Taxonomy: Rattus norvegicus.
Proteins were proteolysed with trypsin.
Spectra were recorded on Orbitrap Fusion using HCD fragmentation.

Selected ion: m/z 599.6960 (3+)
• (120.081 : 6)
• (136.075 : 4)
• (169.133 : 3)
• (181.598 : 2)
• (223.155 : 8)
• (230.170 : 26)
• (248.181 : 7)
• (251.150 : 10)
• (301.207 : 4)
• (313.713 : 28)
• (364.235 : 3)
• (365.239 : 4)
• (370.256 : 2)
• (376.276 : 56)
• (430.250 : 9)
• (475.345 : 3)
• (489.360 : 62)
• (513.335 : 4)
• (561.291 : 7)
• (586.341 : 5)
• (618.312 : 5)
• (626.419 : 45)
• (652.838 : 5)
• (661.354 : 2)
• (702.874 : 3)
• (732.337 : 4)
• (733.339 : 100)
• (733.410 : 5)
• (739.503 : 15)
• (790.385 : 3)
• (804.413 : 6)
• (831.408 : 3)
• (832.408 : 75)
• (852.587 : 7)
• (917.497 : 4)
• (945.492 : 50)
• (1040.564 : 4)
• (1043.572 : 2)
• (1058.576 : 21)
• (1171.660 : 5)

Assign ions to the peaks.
[(376.276, "y(1)"), (489.360, "y(2)"), (626.419, "y(3)"), (313.713, "y(3) 2+"), (739.503, "y(4)"), (370.256, "y(4) 2+"), (852.587, "y(5)"), (301.207, "b(1)"), (430.250, "b(2)"), (561.291, "b(3)"), (618.312, "b(4)"), (733.339, "b(5)"), (832.408, "b(6)"), (945.492, "b(7)"), (1058.576, "b(8)"), (1171.660, "b(9)"), (1040.564, "b(8)-H2O"), (804.413, "a(6)"), (917.497, "a(7)"), (223.155, "internal IH-CO"), (251.150, "internal IH"), (364.235, "internal LIH"), (230.170, "whole tag")]

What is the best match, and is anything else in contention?
[TMT6plex]-AEMGDVILIHLK[TMT6plex], confident

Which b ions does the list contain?
b1, b2, b3, b4, b5, b6, b7, b8 and b9.

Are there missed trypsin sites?
None present.

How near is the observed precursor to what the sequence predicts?
The deviation from the calculated m/z of 599.6951 is +1.4 ppm.

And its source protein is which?
Hephaestin (Heph, Q920H8), residues 105 to 116.